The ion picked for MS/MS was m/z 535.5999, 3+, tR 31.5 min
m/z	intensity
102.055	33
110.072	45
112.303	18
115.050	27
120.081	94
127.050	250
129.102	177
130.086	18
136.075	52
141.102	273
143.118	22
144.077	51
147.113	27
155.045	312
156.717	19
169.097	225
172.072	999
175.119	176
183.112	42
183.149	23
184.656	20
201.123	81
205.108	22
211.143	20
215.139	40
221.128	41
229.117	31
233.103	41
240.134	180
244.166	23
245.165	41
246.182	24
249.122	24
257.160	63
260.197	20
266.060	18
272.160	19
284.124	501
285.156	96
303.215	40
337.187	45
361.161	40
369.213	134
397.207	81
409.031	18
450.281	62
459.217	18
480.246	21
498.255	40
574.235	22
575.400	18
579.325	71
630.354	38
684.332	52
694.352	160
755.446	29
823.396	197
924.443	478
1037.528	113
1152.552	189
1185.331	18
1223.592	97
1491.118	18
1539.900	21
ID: GNLPADITEDEFKR
Estimated probability: 99%
Lower-ranked matches: none in contention
Modifications: none
Calculated monoisotopic mass: 1603.7842 Da
Matched intensity: 73%
Precursor neutral mass: 1603.778 Da
Order not fixed by the main ion series: G1-N2
Ion assignments:
y1: 175.119
y2: 303.215
y3: 450.281
y4: 579.325
y5: 694.352
y6: 823.396
y7: 924.443
y8: 1037.528
y9: 1152.552
y10: 1223.592
b2: 172.072
b3: 285.156
b2-17: 155.045
a2: 144.077
a3: 257.160
PA-28 internal: 141.102
PA internal: 169.097
LP-28 internal: 183.149
DI-28 internal: 201.123
LP internal: 211.143
IT internal: 215.139
DI internal: 229.117
PAD internal: 284.124
LPAD internal: 397.207
PADIT internal: 498.255
imm E: 102.055
imm F: 120.081

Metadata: In terms of species, the sample is from Homo sapiens. Recorded for this sample: clinical group: histologically normal; time: adult; material: B cells; extract: basic reversed-phase peptide fractionation; method: basic reversed-phase fractionation, LTQ Orbitrap Velos; fraction: 15. Ion dissociation was performed by HCD.